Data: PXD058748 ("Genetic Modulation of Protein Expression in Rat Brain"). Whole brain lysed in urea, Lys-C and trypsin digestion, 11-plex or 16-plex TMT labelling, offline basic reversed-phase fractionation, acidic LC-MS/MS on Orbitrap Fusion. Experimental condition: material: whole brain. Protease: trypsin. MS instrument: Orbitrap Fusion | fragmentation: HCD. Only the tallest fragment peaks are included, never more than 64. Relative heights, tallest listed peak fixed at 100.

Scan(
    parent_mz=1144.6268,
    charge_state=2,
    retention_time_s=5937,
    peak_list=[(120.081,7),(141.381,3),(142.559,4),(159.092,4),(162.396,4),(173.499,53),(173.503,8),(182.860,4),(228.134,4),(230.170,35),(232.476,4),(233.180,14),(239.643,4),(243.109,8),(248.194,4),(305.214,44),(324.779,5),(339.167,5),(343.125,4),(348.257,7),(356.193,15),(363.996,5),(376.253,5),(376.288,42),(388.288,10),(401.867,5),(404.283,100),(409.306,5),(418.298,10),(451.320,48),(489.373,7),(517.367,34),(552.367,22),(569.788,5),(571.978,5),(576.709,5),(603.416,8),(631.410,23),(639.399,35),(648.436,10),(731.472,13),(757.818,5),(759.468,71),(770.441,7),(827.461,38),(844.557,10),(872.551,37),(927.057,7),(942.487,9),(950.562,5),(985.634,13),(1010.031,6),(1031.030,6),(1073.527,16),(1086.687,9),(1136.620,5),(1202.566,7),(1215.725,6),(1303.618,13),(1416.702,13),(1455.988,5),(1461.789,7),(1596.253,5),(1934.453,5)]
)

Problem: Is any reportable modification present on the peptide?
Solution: Yes, specifically a TMTpro tag on the N-terminus and a TMTpro tag on K15.

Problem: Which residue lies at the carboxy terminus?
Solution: Lysine, written K.

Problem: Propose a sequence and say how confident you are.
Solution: (tmtpro)-VINQILTEMDGMSTK(tmtpro) (0.99)

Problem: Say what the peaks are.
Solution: 451.320 -> y1 | 552.367 -> y2 | 639.399 -> y3 | 770.441 -> y4 | 827.461 -> y5 | 942.487 -> y6 | 1073.527 -> y7 | 1202.566 -> y8 | 1303.618 -> y9 | 1416.702 -> y10 | 404.283 -> b1 | 517.367 -> b2 | 631.410 -> b3 | 759.468 -> b4 | 872.551 -> b5 | 985.634 -> b6 | 1086.687 -> b7 | 1215.725 -> b8 | 1461.789 -> b10 | 376.288 -> a1 | 489.373 -> a2 | 603.416 -> a3 | 731.472 -> a4 | 844.557 -> a5 | 228.134 -> int IN | 243.109 -> int NQ | 356.193 -> int INQ | 305.214 -> cleaved tag